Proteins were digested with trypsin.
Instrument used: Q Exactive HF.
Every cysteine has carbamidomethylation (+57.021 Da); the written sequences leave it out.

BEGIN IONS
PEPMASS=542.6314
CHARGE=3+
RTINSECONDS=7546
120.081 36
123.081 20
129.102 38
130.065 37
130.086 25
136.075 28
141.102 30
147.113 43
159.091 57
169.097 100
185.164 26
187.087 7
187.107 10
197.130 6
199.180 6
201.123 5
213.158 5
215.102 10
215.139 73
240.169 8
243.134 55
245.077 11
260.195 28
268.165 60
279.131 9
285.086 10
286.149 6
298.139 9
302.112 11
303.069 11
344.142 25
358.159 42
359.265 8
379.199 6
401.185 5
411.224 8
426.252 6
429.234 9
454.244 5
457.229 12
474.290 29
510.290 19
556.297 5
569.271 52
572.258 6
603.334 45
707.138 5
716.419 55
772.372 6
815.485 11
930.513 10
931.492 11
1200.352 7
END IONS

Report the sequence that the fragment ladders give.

Precursor m/z 542.6314 at 3+ works out to 1624.872 Da neutral mass.

y ions in order from the C-terminus, measured from water plus a proton (19.018):
y1 147.113: +128.095 = K
y2 260.195: +113.082 = L/I
y3 359.265: +99.070 = V
y4 474.290: +115.025 = D
y5 603.334: +129.044 = E
y6 716.419: +113.085 = L/I
y7 815.485: +99.066 = V
y8 930.513: +115.028 = D
Gap between the last y ion and the whole peptide (MH+): 695.37 = residues not identified by this step

The b ladder begins at 1.007 (a proton) and is read from the N-terminus:
b2 243.134: +242.127 = a gap that could be E + L/I, or K + N
b4 411.224: +168.090 = a gap that could be A + P
b5 510.290: +99.066 = V

Between the cleavages of b 510.290 and y 930.513, by the precursor mass: 186.08 = W

Together the steps give (242.127 Da)(168.090 Da)VWDVLEDVLK, with each open stretch written as its mass. Mass does not tell L from I, so L stands for either.

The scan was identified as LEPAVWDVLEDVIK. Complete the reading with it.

242.127: LE, 242.127 by calculation
168.090: PA, 168.090 by calculation
Total: 1624.871 Da calculated, 1624.872 Da from the precursor.

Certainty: 0.99
Peaks accounted for:
129.10: y1-18
130.09: y1-17
147.11: y1
159.09: imm W
215.14: a2
243.13: b2
260.20: y2
268.17: int(PAV)
298.14: int(EPA)
344.14: int(EDV)
358.16: int(LED)
359.27: y3
401.19: int(VWD)
411.22: b4
454.24: int(PAVW)
457.23: int(DVLE)
474.29: y4
510.29: b5
569.27: int(PAVWD)
603.33: y5
716.42: y6
815.49: y7
930.51: y8